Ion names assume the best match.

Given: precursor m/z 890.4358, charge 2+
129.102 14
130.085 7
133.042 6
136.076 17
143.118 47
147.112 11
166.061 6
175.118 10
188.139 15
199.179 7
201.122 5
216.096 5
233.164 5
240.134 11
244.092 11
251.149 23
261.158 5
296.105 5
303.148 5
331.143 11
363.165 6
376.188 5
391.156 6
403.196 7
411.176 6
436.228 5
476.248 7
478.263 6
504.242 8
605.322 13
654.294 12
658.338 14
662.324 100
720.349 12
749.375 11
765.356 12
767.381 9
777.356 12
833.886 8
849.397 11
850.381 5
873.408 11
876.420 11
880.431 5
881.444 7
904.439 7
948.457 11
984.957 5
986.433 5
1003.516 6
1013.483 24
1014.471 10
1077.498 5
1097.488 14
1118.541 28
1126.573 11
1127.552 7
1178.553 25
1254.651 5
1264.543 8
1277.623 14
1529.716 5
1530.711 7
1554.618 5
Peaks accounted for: y5 662.324, b9 1118.541, y8 1013.483, b2 251.149, y12++ 765.356, y6 777.356, b5 654.294, y7 876.420, y9 1126.573, b6-H2O 749.375, int EN 244.092, y1 175.118, b6 767.381, y13++ 833.886, precursor-H2O++ 881.444, y12 iso1 1530.711, b7 904.439, immonium C(cam) 133.042, b8 1003.516, b3 411.176, y3 436.228, int EN-CO 216.096, y10 1254.651, y12 1529.716
Proposed sequence: LHC(+57.02)DKLHVDPENFR (99%)
PTMs: carbamidomethylation on C3
Chemical formula: C77H118N24O23S
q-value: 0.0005
Residues whose order the peaks leave open: P10-E11, N12-F13

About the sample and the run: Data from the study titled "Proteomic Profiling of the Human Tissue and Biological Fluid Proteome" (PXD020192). The biological material was derived from Homo sapiens. Recorded for this sample: material: frontal cortex; clinical group: normal. Enzyme used for proteolysis: trypsin. MS instrument: Q Exactive HF | fragmentation: HCD.